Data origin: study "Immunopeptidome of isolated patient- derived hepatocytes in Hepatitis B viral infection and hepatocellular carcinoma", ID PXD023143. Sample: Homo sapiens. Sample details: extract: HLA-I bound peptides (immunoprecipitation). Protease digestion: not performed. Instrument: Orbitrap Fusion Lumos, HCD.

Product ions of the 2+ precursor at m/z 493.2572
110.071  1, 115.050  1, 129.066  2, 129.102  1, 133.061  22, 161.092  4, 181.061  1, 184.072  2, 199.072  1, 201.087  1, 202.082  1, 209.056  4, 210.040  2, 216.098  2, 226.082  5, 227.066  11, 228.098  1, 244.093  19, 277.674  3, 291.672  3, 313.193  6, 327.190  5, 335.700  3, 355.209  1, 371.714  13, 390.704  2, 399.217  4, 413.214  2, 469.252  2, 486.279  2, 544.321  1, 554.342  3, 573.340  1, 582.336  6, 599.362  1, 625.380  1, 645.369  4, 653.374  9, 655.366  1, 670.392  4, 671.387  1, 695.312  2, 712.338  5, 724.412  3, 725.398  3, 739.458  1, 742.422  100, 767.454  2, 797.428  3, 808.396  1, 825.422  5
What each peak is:
m/z 161.092: y2 +AA
m/z 544.321: y5 +RNL
m/z 645.369: y6 +T
m/z 742.422: y7 +P
m/z 371.714: y7++
m/z 244.093: b2 +DQ
m/z 712.338: b6
m/z 825.422: b7 +L
m/z 413.214: b7++
m/z 724.412: y7-H2O
m/z 725.398: y7-NH3
m/z 226.082: b2-H2O
m/z 227.066: b2-NH3
m/z 695.312: b6-NH3
m/z 808.396: b7-NH3
m/z 216.098: a2
m/z 797.428: a7
m/z 355.209: int. PTR
m/z 469.252: int. PTRN
m/z 582.336: int. PTRNL
m/z 653.374: int. PTRNLA
Likeliest peptide: DQPTRNLAA (confidence 99%)
Modifications: none | Molecular formula: C40H68N14O15 | Theoretical neutral mass: 984.4989 Da | Error: +1.0 ppm | Share of listed intensity explained: 70% | Bond coverage: 5 of 8 | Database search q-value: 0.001 | Species: Homo sapiens | Precursor neutral mass: 984.500 Da | Order not fixed by the main ion series: D1-Q2, R5-N6